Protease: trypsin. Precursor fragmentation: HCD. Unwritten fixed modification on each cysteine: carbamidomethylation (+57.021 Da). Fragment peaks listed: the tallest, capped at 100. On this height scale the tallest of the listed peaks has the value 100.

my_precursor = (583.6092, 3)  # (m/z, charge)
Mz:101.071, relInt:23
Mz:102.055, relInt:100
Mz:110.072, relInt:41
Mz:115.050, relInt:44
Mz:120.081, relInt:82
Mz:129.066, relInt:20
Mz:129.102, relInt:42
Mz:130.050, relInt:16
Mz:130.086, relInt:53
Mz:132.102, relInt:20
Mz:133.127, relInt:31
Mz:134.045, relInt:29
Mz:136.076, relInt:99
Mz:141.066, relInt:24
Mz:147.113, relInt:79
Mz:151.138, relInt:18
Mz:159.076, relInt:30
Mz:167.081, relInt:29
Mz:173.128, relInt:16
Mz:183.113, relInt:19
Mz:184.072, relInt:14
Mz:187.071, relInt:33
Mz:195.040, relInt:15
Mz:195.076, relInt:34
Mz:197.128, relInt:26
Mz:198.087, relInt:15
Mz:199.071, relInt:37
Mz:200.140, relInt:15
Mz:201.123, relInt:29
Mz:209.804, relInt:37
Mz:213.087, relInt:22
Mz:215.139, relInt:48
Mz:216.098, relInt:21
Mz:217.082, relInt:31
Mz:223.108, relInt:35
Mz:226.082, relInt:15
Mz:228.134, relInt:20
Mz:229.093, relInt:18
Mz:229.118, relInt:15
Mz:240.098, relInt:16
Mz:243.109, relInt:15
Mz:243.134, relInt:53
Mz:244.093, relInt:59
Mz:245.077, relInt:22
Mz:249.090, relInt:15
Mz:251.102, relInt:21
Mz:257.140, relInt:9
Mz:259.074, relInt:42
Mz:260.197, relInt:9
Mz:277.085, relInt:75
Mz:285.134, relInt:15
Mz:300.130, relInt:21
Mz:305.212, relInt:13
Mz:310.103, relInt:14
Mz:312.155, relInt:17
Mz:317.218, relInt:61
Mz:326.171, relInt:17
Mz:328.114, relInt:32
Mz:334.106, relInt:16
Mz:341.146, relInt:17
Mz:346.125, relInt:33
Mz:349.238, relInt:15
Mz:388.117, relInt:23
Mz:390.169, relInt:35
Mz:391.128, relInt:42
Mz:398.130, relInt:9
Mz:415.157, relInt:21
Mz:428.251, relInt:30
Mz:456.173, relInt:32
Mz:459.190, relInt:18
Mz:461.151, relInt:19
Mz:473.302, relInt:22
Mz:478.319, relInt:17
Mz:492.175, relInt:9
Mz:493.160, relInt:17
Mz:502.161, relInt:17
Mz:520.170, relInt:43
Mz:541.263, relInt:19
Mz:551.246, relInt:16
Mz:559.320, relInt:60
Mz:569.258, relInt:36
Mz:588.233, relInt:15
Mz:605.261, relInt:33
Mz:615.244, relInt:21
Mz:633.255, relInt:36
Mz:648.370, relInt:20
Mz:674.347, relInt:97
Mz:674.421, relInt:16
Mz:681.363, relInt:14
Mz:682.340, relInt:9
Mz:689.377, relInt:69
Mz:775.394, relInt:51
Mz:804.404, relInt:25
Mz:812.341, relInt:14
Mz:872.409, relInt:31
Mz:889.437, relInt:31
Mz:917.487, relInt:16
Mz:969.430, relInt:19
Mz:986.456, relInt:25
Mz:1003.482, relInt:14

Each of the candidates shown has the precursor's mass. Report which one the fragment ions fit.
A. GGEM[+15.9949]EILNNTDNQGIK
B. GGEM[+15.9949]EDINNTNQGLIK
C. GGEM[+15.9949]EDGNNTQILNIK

Answer: A
Matched fragment ions of the b and y series: 13 for A, 6 for B and 6 for C.

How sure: very strong, 99%
Interpreted peaks:
101.071 immonium Q
102.055 immonium E
115.050 b2
129.102 y1-H2O
130.086 y1-NH3
147.113 y1
216.098 a3
226.082 b3-H2O
244.093 b3
260.197 y2
300.130 NQG internal
317.218 y3
334.106 GEM[+15.9949] internal
390.169 M[+15.9949]EI internal
391.128 b4
415.157 DNQG internal
428.251 y4-NH3
456.173 b5-CH4SO
492.175 a5
502.161 b5-H2O
520.170 b5
559.320 y5
569.258 b6-CH4SO
605.261 a6
615.244 b6-H2O
633.255 b6
674.347 y6
682.340 b7-CH4SO
775.394 y7
872.409 y8-NH3
889.437 y8
986.456 y9-NH3
1003.482 y9